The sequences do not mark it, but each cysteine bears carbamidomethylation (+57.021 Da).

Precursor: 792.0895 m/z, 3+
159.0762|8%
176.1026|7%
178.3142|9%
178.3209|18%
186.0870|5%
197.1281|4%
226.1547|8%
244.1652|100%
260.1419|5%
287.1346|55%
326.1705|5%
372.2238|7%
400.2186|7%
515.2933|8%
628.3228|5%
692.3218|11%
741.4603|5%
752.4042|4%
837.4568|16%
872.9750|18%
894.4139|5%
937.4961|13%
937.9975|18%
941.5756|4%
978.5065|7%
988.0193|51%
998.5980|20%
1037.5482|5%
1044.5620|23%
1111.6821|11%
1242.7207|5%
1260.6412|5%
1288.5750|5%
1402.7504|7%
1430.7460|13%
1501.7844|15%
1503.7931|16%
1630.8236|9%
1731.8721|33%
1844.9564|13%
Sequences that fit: no confident match

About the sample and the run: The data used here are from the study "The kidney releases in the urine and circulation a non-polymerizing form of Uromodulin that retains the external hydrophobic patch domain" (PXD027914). Sample details: organism: Homo sapiens; method: Orbitrap Fusion Lumos, trypsin digest, EThcD. Protease: trypsin. Fragmentation was done with HCD.